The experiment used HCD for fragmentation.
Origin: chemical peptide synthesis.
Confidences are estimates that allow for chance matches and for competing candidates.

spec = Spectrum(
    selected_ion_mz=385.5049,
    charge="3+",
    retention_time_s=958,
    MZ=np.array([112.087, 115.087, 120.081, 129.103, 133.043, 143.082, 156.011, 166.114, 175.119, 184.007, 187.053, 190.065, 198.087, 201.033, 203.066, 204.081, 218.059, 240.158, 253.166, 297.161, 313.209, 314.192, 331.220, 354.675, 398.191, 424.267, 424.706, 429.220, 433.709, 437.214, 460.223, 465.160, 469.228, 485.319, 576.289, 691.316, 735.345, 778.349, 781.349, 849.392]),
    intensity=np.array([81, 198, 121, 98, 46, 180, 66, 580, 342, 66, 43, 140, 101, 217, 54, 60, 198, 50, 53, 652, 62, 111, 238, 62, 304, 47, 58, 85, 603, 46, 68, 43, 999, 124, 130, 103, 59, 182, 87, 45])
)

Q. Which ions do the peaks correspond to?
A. 175.119 = y1, 331.220 = y2, 166.114 = y2 2+, 297.161 = y4 2+, 354.675 = y5 2+, 398.191 = y6 2+, 433.709 = y7 2+, 469.228 = y8 2+, 218.059 = b2, 313.209 = y2-H2O, 314.192 = y2-NH3, 429.220 = y3-NH3, 576.289 = y4-NH3, 691.316 = y5-NH3, 778.349 = y6-NH3, 849.392 = y7-NH3, 424.706 = y7-H2O 2+, 460.223 = y8-H2O 2+, 190.065 = a2, 115.087 = AA-CO internal, 143.082 = AA internal, 203.066 = SD internal, 465.160 = SDFD internal, 112.087 = R-NH3 immonium, 120.081 = F immonium, 133.043 = C(cam) immonium

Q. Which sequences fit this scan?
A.
  GC[Carbamidomethyl]AASDFDRR: 99%

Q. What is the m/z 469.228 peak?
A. Assignment for m/z 469.228: y8 2+, i.e. the last 8 residues (AASDFDRR), charge 2+.

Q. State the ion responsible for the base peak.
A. m/z 469.228 is labelled y8 2+, which refers to the last 8 residues (AASDFDRR), charge 2+.